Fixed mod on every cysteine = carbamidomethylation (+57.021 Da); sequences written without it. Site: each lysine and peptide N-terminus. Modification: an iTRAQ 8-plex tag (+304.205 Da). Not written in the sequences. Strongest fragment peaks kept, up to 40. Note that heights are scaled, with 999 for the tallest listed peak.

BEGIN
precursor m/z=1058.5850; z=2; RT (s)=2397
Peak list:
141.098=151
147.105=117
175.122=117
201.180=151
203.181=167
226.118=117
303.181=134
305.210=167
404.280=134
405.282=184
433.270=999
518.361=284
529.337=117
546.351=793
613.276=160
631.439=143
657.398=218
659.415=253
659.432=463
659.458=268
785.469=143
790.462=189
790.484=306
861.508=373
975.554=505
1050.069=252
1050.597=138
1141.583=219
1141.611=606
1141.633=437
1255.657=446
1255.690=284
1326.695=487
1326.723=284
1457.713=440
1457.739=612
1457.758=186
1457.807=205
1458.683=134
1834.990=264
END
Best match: QLIMANPQMQQLIQR
Estimated confidence: firm
Mods: only the fixed ones
Theoretical neutral mass: 2115.1600 Da
Precursor mass error: -2.1 ppm
Explained intensity: 65%
Backbone bonds with an ion: 11 of 14
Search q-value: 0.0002
Observed mass: 2115.155 Da
Order not fixed by the main ion series: P7-M9
Marked peaks: {"175.122": "y1+", "303.181": "y2+", "529.337": "y4+", "657.398": "y5+", "785.469": "y6+", "1141.611": "y9+", "1255.657": "y10+", "1326.695": "y11+", "1457.739": "y12+", "433.270": "b1+", "546.351": "b2+", "659.432": "b3+", "790.484": "b4+", "861.508": "b5+", "975.554": "b6+", "405.282": "a1+", "518.361": "a2+", "631.439": "a3+", "1050.069": "p-NH3++", "226.118": "internal PQ", "613.276": "internal PQMQQ", "305.210": "intact tag"}

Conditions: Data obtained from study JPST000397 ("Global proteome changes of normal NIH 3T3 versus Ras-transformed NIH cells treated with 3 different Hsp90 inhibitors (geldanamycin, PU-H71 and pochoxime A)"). The sample originates from Mus musculus. Experimental condition: material: cultured fibroblast cells; time: 24 h treatment; medium: DMEM with 10% fetal bovine serum; mixed in run: normal NIH-3T3 and Ras-transformed NIH-3T3 cells treated with vehicle (DMSO), geldanamycin, PU-H71 or pochoxime A. Peptides were generated by digestion with trypsin. The instrument used was TripleTOF 5600.